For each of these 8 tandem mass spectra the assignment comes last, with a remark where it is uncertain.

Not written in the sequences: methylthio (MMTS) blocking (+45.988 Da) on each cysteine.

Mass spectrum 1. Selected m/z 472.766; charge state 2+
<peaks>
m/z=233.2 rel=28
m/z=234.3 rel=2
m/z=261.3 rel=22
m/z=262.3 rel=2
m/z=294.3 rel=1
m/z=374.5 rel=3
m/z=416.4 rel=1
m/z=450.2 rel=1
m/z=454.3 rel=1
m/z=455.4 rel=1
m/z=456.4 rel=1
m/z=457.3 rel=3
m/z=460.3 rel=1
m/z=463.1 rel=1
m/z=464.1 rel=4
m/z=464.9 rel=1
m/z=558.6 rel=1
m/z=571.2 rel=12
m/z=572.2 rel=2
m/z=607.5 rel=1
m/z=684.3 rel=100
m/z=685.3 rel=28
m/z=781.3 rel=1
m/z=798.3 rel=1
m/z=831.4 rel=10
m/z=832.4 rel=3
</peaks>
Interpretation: LFLNYFK, 95%
Fragment matches: {"233.2": "a2", "261.3": "b2", "374.5": "b3", "457.3": "y3", "571.2": "y4", "572.2": "y4 isotope", "684.3": "y5", "685.3": "y5 isotope", "831.4": "y6", "832.4": "y6 isotope"}

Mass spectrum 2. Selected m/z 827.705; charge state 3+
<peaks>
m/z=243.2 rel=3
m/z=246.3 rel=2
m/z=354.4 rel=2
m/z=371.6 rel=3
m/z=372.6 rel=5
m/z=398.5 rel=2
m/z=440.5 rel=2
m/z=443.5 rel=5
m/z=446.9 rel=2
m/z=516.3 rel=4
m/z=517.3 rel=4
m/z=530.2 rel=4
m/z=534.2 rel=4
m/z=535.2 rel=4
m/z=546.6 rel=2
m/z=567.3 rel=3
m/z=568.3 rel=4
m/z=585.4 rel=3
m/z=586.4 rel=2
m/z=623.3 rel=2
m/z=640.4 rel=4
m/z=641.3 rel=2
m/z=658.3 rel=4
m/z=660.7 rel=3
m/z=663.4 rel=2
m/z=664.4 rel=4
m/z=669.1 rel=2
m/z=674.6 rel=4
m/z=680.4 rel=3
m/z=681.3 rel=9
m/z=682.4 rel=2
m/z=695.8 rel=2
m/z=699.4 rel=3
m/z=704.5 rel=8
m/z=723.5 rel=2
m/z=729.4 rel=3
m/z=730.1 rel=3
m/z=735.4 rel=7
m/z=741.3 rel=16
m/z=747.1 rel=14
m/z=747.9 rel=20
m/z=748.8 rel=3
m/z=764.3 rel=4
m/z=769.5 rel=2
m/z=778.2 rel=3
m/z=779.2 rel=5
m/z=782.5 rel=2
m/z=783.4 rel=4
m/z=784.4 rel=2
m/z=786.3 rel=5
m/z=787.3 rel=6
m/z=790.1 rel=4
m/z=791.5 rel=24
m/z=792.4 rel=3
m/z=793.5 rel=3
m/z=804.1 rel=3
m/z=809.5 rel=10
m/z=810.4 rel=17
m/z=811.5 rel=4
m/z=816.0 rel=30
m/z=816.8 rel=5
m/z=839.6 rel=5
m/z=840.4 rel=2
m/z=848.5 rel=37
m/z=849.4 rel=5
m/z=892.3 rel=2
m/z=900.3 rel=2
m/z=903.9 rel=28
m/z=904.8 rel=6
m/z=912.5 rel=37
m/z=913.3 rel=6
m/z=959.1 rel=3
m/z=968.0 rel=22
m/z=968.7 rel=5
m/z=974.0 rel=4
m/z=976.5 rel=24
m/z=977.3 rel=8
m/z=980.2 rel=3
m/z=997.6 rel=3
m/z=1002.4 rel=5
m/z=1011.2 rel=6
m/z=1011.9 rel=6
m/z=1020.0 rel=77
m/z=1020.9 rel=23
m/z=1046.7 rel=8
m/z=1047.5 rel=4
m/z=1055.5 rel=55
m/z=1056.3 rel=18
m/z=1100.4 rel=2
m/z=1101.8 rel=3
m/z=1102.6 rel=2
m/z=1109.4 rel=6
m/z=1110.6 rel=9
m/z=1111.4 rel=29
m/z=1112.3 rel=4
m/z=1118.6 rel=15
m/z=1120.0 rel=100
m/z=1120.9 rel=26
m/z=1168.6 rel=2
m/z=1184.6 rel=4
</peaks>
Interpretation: not identified

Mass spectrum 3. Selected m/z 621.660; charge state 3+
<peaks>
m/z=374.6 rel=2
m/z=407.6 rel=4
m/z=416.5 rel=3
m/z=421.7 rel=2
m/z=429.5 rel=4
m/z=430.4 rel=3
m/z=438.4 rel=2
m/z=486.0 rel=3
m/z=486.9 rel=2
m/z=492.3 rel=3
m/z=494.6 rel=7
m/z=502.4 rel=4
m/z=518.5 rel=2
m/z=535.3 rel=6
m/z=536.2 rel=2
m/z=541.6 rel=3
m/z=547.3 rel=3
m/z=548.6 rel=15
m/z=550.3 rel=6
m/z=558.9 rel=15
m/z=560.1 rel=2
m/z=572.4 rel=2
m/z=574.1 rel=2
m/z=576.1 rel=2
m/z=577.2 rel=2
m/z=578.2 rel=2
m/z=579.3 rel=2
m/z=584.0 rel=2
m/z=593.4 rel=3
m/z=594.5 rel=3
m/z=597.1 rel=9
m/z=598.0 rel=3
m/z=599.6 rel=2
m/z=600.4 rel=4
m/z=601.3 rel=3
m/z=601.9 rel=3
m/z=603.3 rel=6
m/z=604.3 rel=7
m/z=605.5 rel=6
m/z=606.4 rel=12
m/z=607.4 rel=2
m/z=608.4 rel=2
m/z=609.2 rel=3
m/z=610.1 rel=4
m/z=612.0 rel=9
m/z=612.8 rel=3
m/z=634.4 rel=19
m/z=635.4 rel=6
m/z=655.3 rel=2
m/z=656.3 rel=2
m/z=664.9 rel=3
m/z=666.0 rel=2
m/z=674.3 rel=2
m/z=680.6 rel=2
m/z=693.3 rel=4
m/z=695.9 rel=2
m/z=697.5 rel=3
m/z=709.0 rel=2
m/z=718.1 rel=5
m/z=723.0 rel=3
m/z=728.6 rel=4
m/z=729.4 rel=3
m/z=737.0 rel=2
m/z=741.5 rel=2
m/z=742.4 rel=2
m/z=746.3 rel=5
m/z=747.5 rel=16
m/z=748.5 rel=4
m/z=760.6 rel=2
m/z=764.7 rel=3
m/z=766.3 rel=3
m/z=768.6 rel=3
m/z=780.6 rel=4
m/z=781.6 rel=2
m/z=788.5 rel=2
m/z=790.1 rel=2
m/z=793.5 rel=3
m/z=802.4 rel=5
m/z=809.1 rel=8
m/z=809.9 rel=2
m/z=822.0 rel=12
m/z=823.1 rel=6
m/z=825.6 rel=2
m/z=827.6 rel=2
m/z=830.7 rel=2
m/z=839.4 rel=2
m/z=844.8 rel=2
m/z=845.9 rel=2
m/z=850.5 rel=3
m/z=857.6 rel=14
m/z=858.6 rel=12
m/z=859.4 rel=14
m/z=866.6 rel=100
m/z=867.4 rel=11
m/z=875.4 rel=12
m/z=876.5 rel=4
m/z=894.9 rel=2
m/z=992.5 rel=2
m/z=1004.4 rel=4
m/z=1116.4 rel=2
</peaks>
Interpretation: NAM[Oxidation]KKASQLEEIESLR, 55%
Fragment matches: {"558.9": "y9(2+)", "746.3": "y6", "747.5": "b7", "748.5": "b7 isotope", "875.4": "y7 or b8"}

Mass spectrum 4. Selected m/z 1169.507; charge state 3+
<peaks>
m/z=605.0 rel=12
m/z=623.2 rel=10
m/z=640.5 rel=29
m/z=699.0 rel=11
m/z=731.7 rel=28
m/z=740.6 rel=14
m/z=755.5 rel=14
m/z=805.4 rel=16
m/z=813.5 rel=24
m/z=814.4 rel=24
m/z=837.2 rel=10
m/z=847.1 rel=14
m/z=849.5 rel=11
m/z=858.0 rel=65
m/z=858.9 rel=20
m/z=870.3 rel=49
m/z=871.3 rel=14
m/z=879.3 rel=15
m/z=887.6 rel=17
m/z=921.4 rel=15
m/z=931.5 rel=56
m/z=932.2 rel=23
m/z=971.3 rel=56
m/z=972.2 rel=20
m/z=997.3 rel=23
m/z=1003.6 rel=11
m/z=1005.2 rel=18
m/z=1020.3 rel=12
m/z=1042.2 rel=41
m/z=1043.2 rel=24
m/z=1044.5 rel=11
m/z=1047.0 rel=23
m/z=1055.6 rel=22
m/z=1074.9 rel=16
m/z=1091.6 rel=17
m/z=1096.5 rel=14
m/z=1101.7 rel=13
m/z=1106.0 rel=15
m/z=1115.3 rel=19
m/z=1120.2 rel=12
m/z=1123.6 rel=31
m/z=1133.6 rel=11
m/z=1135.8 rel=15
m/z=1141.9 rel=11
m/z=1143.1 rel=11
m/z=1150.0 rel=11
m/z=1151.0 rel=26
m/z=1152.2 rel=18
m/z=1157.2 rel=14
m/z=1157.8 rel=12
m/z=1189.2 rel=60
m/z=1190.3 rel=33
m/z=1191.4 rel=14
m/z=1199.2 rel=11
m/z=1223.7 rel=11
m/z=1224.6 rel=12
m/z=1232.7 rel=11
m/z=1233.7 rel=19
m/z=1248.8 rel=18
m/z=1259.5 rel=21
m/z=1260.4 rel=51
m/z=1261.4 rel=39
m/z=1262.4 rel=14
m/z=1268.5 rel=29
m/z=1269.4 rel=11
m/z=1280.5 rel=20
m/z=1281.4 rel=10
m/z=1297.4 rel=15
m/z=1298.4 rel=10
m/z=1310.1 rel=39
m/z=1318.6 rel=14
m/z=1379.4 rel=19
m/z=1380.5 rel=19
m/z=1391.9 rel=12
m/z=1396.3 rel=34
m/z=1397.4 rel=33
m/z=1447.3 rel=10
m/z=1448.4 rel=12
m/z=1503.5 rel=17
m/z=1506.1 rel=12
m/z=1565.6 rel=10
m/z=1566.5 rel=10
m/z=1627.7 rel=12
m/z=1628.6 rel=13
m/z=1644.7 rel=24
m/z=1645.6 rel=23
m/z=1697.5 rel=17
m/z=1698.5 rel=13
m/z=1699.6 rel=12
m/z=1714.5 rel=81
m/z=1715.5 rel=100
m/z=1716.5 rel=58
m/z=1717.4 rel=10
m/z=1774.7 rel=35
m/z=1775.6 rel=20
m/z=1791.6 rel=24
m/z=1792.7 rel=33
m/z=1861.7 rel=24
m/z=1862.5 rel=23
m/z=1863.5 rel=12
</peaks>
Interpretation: not identified

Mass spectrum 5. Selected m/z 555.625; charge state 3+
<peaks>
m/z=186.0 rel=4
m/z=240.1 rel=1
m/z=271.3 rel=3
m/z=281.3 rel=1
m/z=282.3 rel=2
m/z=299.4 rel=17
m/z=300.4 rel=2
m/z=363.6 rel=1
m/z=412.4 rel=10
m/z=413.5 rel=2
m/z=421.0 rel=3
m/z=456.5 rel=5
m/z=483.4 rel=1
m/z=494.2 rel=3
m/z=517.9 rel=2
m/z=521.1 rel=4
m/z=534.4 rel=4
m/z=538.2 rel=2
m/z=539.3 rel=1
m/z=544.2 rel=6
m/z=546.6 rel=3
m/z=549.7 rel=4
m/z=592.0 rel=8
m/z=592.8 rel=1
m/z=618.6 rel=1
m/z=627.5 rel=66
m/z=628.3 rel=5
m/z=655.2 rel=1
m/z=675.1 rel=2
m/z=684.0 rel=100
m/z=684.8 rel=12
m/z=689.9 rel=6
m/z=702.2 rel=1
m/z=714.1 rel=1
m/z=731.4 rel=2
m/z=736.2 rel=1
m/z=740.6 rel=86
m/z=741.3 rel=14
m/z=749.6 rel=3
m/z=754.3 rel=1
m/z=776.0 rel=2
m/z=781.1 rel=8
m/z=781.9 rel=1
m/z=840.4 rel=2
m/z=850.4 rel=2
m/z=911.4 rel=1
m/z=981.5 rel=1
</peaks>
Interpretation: ARSARPGGAWGGEAPPK, 50%
Fragment matches: {"271.3": "y5(2+)", "412.4": "y4 or y8-H2O(2+)", "534.4": "b11(2+)", "549.7": "p-H2O(3+)", "627.5": "b13(2+)"}

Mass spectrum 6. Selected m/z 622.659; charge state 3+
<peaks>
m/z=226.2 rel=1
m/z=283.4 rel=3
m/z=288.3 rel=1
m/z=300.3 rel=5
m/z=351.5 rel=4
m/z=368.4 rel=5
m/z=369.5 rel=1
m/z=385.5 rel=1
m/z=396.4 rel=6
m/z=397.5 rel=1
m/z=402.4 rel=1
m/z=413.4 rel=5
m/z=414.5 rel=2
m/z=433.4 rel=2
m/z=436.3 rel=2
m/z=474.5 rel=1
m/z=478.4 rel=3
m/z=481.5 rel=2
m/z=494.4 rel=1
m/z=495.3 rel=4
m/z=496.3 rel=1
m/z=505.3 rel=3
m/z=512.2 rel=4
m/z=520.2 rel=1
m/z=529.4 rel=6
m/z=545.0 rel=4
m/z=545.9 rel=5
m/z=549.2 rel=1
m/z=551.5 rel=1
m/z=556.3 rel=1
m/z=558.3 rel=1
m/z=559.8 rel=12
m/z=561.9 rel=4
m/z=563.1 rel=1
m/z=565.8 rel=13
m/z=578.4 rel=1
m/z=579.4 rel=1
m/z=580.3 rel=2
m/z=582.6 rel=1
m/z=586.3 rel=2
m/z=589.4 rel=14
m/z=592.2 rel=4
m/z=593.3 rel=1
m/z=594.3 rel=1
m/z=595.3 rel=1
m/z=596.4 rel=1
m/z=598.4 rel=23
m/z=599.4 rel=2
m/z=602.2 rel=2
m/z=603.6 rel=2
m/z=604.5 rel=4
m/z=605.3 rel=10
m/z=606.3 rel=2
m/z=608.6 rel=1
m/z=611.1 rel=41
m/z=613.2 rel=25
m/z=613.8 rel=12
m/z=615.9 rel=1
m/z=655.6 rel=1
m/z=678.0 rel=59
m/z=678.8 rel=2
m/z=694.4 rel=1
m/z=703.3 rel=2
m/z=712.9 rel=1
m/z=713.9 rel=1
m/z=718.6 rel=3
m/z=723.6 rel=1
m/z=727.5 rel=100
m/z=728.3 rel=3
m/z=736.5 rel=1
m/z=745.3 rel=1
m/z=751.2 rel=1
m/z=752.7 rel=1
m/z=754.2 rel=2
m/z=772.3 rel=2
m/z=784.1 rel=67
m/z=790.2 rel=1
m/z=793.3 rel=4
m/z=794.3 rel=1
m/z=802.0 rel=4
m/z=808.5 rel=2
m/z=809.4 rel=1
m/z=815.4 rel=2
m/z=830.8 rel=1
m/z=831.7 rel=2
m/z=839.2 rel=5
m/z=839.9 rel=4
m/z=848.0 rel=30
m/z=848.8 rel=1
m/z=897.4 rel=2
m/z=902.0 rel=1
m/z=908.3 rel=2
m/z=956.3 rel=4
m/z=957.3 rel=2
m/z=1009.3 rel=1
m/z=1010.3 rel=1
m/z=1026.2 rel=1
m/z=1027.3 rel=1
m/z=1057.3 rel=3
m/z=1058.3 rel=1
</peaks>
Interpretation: GNQLVTYEDTTDLLRK, 98%
Fragment matches: {"300.3": "b3", "413.4": "b4", "414.5": "b4 isotope", "495.3": "b5-NH3", "496.3": "b5-NH3 isotope", "529.4": "y4", "545.9": "y9(2+)", "559.8": "y14-H2O(3+)", "565.8": "y14(3+)", "613.2": "b6", "678.0": "y11(2+)", "727.5": "y12(2+)", "784.1": "y13(2+)", "848.0": "y14(2+)"}

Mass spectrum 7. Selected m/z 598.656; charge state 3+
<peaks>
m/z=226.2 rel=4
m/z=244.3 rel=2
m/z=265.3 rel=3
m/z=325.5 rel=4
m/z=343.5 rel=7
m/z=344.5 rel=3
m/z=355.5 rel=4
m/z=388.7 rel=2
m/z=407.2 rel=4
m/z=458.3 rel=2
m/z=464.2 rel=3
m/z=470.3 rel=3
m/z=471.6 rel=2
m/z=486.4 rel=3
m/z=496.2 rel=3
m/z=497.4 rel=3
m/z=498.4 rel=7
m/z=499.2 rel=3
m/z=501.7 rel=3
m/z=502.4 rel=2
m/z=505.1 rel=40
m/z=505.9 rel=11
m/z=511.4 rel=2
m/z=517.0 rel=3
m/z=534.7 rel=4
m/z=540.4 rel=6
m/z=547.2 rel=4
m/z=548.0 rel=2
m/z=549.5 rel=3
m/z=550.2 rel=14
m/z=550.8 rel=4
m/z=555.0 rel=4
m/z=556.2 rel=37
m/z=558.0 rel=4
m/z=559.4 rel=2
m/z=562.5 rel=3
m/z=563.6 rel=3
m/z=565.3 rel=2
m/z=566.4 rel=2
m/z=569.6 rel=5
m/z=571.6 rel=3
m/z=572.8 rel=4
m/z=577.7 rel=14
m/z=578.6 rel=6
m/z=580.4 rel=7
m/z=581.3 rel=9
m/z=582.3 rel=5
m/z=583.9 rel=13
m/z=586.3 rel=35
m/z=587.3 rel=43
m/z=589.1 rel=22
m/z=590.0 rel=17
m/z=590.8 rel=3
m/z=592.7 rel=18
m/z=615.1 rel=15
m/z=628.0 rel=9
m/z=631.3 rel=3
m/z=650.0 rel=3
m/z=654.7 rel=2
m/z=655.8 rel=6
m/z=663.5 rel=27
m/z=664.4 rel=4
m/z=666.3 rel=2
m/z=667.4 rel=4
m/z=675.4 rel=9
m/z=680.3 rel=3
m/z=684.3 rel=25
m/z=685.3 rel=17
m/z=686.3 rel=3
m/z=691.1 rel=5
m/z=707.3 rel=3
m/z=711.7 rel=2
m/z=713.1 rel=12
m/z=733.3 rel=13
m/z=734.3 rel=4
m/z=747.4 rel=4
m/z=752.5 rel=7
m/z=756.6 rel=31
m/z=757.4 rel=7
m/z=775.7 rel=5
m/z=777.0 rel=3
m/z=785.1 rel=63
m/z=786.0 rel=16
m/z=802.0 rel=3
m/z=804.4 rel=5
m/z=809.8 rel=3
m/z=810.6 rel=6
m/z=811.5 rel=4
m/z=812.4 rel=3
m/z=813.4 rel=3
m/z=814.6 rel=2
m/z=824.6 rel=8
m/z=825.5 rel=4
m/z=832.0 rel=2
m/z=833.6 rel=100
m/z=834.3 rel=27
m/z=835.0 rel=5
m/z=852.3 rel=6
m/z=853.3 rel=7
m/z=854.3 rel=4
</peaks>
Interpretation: no reliable match

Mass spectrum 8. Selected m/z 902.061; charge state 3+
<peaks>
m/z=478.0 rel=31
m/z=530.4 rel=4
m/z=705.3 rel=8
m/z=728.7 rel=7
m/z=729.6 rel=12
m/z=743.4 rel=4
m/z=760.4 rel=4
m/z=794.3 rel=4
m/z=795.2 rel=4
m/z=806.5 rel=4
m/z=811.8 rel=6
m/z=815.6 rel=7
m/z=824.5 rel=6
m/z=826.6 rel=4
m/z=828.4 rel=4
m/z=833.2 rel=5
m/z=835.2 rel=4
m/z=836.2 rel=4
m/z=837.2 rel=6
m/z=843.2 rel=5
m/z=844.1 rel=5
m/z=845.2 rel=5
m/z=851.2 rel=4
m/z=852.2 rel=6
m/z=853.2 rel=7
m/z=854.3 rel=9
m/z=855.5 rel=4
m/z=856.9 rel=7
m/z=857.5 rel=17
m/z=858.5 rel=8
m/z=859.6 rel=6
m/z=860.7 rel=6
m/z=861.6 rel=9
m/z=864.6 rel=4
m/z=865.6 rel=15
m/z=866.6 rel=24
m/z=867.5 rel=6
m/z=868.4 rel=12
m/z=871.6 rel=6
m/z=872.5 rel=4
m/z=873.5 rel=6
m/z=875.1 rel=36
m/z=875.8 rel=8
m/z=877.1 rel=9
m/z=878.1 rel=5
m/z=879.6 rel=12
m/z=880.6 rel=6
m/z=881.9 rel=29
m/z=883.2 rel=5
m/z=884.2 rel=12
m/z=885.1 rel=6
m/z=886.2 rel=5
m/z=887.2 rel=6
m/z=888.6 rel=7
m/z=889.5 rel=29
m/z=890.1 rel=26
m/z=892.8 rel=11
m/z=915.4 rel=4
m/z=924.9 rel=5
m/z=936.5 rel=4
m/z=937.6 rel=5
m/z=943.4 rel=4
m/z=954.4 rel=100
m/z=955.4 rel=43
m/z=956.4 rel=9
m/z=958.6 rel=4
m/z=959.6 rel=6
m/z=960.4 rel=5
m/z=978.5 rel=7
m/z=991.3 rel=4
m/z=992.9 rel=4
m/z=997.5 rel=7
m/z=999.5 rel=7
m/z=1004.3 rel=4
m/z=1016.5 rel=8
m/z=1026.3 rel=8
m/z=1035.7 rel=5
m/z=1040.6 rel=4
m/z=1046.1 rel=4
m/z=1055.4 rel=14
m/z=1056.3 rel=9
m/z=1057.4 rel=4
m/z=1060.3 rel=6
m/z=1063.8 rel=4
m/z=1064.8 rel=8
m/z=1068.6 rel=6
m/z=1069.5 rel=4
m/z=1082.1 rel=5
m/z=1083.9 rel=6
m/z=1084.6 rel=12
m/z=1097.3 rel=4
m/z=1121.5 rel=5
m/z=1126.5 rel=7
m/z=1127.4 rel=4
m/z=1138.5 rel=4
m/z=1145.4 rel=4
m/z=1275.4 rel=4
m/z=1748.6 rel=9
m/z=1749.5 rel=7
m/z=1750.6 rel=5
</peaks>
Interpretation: unknown

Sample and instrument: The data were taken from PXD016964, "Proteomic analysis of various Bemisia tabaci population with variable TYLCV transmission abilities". Sample origin: Bemisia tabaci. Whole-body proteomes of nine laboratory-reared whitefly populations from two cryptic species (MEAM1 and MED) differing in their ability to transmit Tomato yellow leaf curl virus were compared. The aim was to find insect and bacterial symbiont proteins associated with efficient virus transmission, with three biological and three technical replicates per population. The sample: material: whole adult insects; medium: cotton seedlings. The proteins underwent trypsin digestion. Instrument: LTQ Orbitrap Velos. Fragment tolerance: 0.5 m/z.